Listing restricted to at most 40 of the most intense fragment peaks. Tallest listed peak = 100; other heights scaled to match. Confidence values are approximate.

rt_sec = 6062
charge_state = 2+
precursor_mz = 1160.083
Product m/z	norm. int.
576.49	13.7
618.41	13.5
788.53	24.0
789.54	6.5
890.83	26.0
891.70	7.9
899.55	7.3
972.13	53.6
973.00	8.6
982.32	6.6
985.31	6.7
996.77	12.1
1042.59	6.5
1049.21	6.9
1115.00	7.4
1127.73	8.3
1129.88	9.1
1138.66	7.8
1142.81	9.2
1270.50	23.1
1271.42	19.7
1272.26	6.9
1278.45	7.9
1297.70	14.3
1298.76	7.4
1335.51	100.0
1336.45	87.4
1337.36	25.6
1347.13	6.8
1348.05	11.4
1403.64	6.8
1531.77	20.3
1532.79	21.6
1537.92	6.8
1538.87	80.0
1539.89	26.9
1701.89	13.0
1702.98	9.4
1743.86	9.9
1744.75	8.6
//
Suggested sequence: [TMT6plex]-SGEDYTC[Carbamidomethyl]ITFQPDLSK[TMT6plex]
Confidence: strong, 85%
Close rivals: another sequence or form, very weak, 15%
Molecular formula: C96[13C]8H161N21[15N]2O34S
Calculated mass: 2318.1506 Da
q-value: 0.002
From protein: DNA topoisomerase 2-alpha (Top2a, Q01320)
Species: Mus musculus
Measured neutral mass: 2318.151 Da
Order taken from the database: S1-D4, T6-C7, I8-F10, P12-D13, L14-K16
Explained peaks:
  1538.87 y11
  1539.89 y11 M+1
  788.53 y5
  1532.79 b11 M+1
  1531.77 b11
  576.49 y3
  618.41 b4
  1701.89 y12
  1743.86 b13
  1702.98 y12 M+1
  1744.75 b13 M+1
  899.55 y6-NH3
  1403.64 b10
  789.54 y5 M+1
  1042.59 b7

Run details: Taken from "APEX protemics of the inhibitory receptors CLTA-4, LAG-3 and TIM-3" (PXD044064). Species of origin: Mus musculus. The study asks whether T cell inhibitory receptors (CTLA-4, LAG3, TIM3) reside in distinct intracellular vesicle populations. APEX2 proximity labelling of the vesicular lumen was performed in primary mouse CD8+ cytotoxic T cells expressing APEX2/GFP-tagged receptors, with biotinylated proteins enriched and quantified by TMT 6-plex against negative controls. Conditions of this sample: strain: CL4 TCR transgenic BALB/c; material: CD8+ cytotoxic T cells; medium: IL-2 medium; extract: streptavidin pull-down of APEX2 biotinylated proteins. The peptides come from proteins digested with trypsin. Acquisition: CID on Orbitrap Fusion. Fragment masses are of low resolution, good to about 0.5 m/z.